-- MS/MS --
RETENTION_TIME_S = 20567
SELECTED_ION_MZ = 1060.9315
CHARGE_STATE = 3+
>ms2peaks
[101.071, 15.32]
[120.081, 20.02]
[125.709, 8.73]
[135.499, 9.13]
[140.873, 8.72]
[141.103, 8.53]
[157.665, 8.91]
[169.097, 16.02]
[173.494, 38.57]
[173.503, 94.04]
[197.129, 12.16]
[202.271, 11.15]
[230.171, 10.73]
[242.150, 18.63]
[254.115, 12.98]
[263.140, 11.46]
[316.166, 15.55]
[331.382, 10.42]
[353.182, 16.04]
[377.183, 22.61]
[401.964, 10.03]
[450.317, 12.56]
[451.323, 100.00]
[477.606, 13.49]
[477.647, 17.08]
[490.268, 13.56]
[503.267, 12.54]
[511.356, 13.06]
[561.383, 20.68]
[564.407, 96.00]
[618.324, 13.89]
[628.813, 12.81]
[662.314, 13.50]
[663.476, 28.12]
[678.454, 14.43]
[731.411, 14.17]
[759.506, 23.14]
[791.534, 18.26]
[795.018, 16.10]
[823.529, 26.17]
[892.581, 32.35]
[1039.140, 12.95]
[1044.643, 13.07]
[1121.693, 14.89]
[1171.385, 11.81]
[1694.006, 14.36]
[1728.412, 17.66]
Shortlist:
1) TFQLQLLSPSSSVVPAFNTGTITQVIK(+304.21) - fairly high
PTMs: a TMTpro tag on K27; Error: -1.3 ppm; Protein match: AP-1 complex subunit gamma-1 (Ap1g1, P22892); Protein's organism: Mus musculus; Precursor neutral mass: 3179.773 Da
Fragment ions: y1 (451.323), y2 (564.407), y3 (663.476), y4 (791.534), y5 (892.581), b3 (377.183), b4 (490.268), b5 (618.324), b6 (731.411), int PAF (316.166), imm. Q (101.071), imm. F (120.081)

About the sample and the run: The biological source of the sample is Mus musculus. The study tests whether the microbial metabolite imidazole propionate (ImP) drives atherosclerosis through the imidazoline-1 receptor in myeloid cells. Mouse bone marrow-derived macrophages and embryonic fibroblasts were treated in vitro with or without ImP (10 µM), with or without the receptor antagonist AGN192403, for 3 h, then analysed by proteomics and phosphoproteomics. Peptides were generated by digestion with trypsin. Spectra from Orbitrap Fusion, fragmentation method HCD.